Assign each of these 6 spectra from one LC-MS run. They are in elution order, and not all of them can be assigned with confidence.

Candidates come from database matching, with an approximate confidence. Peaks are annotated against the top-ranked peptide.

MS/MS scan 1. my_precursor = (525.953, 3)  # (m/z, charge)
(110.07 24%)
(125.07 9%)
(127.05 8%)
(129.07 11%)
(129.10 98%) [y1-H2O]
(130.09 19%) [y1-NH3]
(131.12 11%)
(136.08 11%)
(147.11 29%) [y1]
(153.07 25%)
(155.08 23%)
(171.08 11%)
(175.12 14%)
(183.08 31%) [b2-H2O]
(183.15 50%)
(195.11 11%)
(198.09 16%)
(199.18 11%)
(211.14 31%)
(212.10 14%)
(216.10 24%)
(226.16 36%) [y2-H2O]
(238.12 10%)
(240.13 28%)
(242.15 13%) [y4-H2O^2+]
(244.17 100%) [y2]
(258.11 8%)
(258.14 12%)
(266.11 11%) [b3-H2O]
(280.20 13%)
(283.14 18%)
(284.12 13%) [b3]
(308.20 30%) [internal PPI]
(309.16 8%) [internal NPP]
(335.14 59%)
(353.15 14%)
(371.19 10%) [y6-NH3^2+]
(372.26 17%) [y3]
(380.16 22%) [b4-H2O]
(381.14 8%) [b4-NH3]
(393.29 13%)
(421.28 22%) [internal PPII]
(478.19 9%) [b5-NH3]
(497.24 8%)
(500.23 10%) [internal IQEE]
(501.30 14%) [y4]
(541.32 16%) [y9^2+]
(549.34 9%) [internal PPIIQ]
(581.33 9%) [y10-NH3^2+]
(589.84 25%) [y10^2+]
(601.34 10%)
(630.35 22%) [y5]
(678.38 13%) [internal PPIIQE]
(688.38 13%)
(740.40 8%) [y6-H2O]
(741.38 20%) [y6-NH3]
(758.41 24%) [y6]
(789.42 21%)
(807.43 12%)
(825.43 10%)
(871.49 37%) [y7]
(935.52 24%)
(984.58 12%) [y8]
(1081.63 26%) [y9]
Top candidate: EAT[-18.0106]NPPIIQEEKPK (confidence 0.80) / E[-18.0106]ATNPPIIQEEKPK (confidence 0.10)
Protein match: Protein disulfide-isomerase A3 (Pdia3, P27773); Position in protein: 483-496; Taxon: Mus musculus

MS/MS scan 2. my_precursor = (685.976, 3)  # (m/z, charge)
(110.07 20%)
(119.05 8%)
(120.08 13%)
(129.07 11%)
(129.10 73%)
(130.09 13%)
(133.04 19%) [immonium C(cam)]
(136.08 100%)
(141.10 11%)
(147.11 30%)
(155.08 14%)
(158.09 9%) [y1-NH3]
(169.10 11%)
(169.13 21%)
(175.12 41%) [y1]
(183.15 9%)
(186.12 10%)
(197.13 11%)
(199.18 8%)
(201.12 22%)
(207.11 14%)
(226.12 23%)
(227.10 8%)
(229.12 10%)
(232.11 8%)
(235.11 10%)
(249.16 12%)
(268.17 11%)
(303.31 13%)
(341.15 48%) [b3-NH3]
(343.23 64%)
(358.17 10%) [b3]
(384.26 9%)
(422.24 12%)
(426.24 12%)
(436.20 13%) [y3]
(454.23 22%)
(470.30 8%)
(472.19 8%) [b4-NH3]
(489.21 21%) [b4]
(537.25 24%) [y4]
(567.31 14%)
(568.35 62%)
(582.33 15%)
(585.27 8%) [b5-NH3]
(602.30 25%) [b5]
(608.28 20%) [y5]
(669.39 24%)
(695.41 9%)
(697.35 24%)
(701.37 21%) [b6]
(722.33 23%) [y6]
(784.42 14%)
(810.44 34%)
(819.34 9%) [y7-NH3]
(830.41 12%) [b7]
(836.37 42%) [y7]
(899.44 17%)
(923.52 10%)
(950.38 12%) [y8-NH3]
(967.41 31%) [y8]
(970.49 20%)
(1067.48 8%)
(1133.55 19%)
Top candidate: [+57.0215]-DGKMIVEC[+57.0215]VMNNATC[+57.0215]TR (confidence 0.55) / DGK[+57.0215]MIVEC[+57.0215]VMNNATC[+57.0215]TR (confidence 0.20) / other (confidence 0.25)

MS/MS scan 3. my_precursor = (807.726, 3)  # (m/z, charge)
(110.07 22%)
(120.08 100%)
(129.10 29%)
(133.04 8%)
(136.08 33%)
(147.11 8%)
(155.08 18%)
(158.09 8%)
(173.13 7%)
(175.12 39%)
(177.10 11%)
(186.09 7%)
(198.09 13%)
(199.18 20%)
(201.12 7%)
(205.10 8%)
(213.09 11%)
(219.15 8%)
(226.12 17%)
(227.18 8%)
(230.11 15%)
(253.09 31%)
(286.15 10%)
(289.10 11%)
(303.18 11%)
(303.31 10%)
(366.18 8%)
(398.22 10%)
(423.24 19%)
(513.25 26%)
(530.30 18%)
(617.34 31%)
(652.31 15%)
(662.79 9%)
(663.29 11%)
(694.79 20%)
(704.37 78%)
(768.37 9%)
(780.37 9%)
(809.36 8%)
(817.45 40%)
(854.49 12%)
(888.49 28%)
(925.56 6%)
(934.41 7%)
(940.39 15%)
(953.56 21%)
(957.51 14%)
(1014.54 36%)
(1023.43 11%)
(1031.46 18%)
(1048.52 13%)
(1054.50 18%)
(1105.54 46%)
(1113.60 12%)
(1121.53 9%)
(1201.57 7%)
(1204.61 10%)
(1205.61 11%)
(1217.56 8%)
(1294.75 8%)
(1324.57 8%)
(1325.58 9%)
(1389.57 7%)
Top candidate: unidentified

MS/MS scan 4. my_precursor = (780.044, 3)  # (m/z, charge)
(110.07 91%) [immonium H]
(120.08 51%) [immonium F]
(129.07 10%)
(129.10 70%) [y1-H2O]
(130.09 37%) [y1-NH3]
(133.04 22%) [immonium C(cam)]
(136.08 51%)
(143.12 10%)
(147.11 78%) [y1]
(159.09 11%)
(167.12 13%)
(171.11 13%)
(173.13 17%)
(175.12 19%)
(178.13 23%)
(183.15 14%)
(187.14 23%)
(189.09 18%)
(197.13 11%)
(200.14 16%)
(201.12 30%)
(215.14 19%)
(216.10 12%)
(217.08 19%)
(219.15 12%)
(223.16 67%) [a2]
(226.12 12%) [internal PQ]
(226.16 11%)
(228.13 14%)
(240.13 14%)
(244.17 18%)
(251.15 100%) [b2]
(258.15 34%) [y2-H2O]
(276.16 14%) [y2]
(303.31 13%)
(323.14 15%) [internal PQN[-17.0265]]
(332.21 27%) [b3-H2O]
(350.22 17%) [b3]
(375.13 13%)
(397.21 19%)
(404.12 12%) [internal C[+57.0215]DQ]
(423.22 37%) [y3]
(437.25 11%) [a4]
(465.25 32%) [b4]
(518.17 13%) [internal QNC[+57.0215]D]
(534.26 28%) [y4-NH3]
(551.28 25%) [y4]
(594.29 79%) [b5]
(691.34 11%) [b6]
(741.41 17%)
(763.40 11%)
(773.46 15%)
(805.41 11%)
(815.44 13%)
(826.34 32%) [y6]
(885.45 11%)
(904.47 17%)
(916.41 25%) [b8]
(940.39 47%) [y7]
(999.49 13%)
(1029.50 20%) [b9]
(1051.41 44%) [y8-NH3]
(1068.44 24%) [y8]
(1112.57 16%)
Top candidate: HLVDEPQN[-17.0265]LIKQNC[+57.0215]DQFEK (confidence 0.45) / HLVDEPQ[-17.0265]NLIKQNC[+57.0215]DQFEK (confidence 0.30) / other (confidence 0.25)

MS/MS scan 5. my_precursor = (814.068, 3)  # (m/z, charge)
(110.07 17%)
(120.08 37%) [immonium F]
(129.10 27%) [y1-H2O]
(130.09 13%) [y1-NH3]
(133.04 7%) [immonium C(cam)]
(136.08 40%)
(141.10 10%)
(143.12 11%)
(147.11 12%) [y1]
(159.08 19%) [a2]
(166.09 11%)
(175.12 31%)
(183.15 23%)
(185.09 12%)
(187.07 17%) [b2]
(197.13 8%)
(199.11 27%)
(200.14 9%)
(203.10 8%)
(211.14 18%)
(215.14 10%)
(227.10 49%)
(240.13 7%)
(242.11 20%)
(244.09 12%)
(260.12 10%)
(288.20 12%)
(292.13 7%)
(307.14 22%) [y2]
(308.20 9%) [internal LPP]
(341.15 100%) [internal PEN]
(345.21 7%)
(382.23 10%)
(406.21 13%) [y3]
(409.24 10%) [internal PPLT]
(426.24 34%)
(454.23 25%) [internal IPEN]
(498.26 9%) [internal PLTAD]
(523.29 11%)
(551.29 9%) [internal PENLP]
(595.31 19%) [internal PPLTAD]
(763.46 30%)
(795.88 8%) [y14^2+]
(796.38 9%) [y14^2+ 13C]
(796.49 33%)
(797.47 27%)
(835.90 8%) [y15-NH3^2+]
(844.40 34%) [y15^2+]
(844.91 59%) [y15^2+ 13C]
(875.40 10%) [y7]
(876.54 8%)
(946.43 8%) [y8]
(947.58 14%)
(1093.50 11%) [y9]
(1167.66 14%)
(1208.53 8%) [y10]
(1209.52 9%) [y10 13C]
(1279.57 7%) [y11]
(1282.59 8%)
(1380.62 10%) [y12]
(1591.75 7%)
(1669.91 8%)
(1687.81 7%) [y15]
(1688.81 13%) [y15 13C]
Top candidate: DAIPENLPPLTADFAEDKD[-18.0106]VC[+57.0215]K (confidence 0.35) / DAIPENLPPLTADFAED[-18.0106]KDVC[+57.0215]K (confidence 0.35) / DAIPENLPPLTADFAE[-18.0106]DKDVC[+57.0215]K (confidence 0.20)
Protein match: Albumin (ALB, P02769); Position in protein: 319-340; Taxon: Bos taurus

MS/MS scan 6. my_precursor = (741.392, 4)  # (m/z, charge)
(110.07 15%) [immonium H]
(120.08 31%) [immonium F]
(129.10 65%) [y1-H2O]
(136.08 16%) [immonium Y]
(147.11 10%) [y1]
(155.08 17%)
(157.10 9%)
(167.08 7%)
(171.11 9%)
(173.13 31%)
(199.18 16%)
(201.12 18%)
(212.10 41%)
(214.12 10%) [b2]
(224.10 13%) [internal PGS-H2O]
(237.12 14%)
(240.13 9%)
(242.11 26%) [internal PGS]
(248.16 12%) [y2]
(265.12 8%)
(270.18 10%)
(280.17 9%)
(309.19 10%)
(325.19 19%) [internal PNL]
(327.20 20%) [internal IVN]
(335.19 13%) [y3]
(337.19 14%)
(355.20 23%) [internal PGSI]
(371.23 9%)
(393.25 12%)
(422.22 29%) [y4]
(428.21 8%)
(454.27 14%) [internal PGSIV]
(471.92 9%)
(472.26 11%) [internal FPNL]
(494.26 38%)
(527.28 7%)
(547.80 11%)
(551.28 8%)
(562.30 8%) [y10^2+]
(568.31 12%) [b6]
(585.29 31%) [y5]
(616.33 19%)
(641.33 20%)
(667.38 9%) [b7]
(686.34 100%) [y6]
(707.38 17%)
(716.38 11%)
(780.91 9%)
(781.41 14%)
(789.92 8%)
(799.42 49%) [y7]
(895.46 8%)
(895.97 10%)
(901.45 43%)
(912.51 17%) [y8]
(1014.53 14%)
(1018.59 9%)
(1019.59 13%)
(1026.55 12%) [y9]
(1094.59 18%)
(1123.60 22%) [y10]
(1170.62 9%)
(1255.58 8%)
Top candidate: [+57.0215]-GVPGSIVNVSSMVAHVTFPNLITYSSTK (confidence 0.65) / other (confidence 0.35)

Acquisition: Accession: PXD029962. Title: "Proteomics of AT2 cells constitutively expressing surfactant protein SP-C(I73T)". The sample was sourced from Mus musculus. Experimental condition: strain: C57BL/6J; material: isolated lung alveolar type 2 cells; genotype: Sftpc I73T knock-in with Emc3 deletion in AT2 cells (I73T/CreERT;Emc3 flox/flox). Protein cleavage by trypsin. Instrument: Q Exactive HF; fragmentation: HCD.